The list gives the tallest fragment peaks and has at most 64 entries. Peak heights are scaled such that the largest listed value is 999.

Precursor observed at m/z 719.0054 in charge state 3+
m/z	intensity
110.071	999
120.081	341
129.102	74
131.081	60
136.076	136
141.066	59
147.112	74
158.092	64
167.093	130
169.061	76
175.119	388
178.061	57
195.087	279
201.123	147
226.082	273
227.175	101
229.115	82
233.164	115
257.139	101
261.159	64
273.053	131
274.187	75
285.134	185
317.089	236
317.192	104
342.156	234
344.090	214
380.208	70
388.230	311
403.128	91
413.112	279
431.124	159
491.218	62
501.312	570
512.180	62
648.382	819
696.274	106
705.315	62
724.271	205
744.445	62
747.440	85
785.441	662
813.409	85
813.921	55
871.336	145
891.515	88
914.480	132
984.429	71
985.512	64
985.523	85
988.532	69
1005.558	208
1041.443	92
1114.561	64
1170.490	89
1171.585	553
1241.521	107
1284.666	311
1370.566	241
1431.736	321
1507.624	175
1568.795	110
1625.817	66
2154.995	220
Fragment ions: 175.119 is y1 +R, 317.192 is y3 +AA, 388.230 is y4 +A, 501.312 is y5 +L, 648.382 is y6 +F, 785.441 is y7 +H, 914.480 is y8 +E, 985.523 is y9 +A, 1114.561 is y10 +E, 1171.585 is y11 +G, 1284.666 is y12 +L, 1431.736 is y13 +F, 1568.795 is y14 +H, 1625.817 is y15 +G, 813.409 is y15++, 273.053 is b2 +C(+39.99)E, 344.090 is b3 +A, 431.124 is b4 +S, 724.271 is b7 +VGH, 871.336 is b8 +F, 984.429 is b9 +L, 1041.443 is b10 +G, 1170.490 is b11 +E, 1241.521 is b12 +A, 1370.566 is b13 +E, 1507.624 is b14 +H, 158.092 is y1-NH3, 413.112 is b4-H2O, 512.180 is b5-H2O, 403.128 is a4, 696.274 is a7, 2154.995 is precursor, 167.093 is int. GH-CO, 195.087 is int. GH, 233.164 is int. FL-CO, 257.139 is int. HF-CO, 261.159 is int. FL, 285.134 is int. HF, 342.156 is int. GHF, 110.071 is H immonium, 120.081 is F immonium
Possible identities:
#1 C(+39.99)EASVGHFLGEAEHFLAAAR [leaning, 75%]

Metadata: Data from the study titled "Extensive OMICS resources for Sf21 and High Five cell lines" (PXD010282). Species listed for the study: Spodoptera frugiperda and Trichoplusia ni. Sample details: strain: Sf21; material: cells; extract: tryptic peptides, high pH reversed-phase prefractionated; method: MaxQuant Andromeda peak list, HCD FTMS. Cleaved with trypsin. Fragments with a clear isotope pattern were recalculated as singly charged ions.